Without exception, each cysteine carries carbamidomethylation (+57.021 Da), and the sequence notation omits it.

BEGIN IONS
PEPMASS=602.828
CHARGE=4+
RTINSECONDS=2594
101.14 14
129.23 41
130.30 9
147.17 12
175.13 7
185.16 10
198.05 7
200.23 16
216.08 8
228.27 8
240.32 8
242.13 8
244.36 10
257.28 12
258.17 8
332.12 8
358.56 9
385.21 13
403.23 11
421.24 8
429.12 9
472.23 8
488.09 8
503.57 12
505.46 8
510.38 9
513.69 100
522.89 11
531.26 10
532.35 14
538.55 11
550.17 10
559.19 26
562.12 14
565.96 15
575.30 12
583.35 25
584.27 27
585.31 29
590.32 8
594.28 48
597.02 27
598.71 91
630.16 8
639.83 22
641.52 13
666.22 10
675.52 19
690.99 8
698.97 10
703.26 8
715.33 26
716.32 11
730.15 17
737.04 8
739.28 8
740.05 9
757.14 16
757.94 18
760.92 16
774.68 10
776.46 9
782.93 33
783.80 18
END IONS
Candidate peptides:
#1 KAAMEALQSQALHATSQQPLRK picked at isotope +1 | 0.90
Formula: C102H175N33O32S; Share of listed intensity explained: 31%; Backbone bonds with an ion: 9 of 21; Protein: Septin-8 (Septin8, Q8CHH9); Species: Mus musculus; Observed mass: 2407.283 Da (M+1 peak); Order not shown by the fragments: K1-A2, A3-E5, A6-L7, S9-Q10, A11-T15, S16-Q17, P19-R21
Peak assignments:
  147.17 y1+ +K
  513.69 y4+ +PLR
  641.52 y5+ +Q
  675.52 y12++
  782.93 y14++ +SQ
  200.23 b2+ +KA
  531.26 b5+ +AME
  715.33 b7+ +AL
  358.56 b7++
  776.46 b15++
  129.23 y1-H2O+
  585.31 b6-NH3+
  716.32 b7+ iso1

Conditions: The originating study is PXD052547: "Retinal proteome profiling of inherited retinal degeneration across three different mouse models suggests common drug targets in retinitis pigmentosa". The sample is from Mus musculus. Recorded for this sample: material: retina; genotype: RhoP23H/WT heterozygous; health: retinitis pigmentosa model (autosomal dominant). Protease used: trypsin. Spectra were recorded on Orbitrap Fusion Lumos using HCD fragmentation. Fragments were measured at unit resolution, so match them within 0.5 m/z.